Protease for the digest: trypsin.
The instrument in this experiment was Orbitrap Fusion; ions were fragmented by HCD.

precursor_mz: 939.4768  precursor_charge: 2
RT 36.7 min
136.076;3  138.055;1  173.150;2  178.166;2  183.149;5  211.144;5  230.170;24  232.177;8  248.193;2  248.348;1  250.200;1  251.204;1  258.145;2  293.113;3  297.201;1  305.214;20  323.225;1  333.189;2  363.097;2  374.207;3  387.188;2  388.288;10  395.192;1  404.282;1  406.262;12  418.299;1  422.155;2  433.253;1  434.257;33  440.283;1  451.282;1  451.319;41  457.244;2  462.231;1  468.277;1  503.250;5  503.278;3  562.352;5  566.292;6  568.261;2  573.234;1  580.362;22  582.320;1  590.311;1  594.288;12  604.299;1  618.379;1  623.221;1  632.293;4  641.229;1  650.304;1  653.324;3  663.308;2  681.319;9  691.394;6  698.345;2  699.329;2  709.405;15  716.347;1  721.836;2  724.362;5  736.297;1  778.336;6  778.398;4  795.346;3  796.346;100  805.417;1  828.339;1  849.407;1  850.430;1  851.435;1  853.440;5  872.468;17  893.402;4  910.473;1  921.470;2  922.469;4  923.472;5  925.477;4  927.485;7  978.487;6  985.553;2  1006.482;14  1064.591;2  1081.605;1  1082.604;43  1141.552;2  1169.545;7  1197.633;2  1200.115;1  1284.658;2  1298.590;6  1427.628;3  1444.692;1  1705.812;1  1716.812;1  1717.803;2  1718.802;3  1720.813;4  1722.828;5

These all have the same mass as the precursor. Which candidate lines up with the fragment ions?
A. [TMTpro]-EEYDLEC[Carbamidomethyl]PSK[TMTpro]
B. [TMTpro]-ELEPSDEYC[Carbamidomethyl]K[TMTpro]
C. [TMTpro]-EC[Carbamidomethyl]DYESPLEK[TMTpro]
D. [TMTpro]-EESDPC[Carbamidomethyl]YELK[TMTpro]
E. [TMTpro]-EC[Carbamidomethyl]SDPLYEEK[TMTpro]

[TMTpro]-EC[Carbamidomethyl]SDPLYEEK[TMTpro] (E). The b and y ions that match come to 4 for A, 4 for B, 8 for C, 4 for D and 18 for E.

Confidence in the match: 0.99
Fragment annotation: 796.346 b4 | 1082.604 y6 | 451.319 y1 | 434.257 b1 | 580.362 y2 | 305.214 intact tag | 872.468 y4 | 709.405 y3 | 1006.482 b6 | 594.288 b2 | 406.262 a1 | 681.319 b3 | 1169.545 b7 | 566.292 a2 | 778.336 b4-H2O | 691.394 y3-H2O | 978.487 a6 | 1298.590 b8 | 562.352 y2-H2O | 503.250 int(PLYE) | 183.149 int(PL-CO) | 211.144 int(PL) | 893.402 b5 | 632.293 int(PLYEE) | 136.076 imm Y | 1427.628 b9 | 653.324 a3 | 374.207 int(PLY) | 293.113 int(YE) | 422.155 int(YEE) | 1064.591 y6-H2O | 363.097 int(C[Carbamidomethyl]SD) | 1141.552 a7 | 985.553 y5 | 1284.658 y8 | 663.308 b3-H2O | 1197.633 y7 | 1444.692 y9 | 590.311 y7-H2O^2+